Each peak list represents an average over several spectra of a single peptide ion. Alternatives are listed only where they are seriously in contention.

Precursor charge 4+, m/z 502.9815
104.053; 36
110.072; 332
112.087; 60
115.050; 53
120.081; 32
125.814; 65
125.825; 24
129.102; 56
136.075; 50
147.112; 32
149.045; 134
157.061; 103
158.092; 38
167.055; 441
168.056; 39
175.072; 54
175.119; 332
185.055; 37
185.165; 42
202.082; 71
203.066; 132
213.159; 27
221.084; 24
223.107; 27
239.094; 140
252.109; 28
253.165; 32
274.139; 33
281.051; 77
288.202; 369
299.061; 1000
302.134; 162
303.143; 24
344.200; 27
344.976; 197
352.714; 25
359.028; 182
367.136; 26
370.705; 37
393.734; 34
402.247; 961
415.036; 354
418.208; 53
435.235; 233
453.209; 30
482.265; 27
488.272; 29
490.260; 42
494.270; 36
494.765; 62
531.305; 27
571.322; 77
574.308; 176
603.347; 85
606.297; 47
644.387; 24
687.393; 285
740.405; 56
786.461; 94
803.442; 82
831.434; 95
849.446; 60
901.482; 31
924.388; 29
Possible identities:
- SN(deam)MNNHVGYNHHLSDIR	0.50
- SNMNN(deam)HVGYNHHLSDIR	0.20
- SNMN(deam)NHVGYNHHLSDIR	0.20
Positional isomers that this scan does not fully resolve.
Protein: Putative aminohydrolase SsnA (ssnA, Q46812)
Protein's organism: Escherichia coli
Matched peaks (best match):
ion	m/z
imm. M	104.053
imm. H	110.072
imm. R-NH3	112.087
imm. Y	136.075
y1-NH3	158.092
a2	175.072
y1	175.119
b2-H2O	185.055
b2	203.066
y2	288.202
y6++	370.705
HLSD internal	453.209
y4	490.260
y5	603.347
y10++	606.297
y6	740.405

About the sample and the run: Origin (species): Escherichia coli. The spectra were recorded with HCD fragmentation.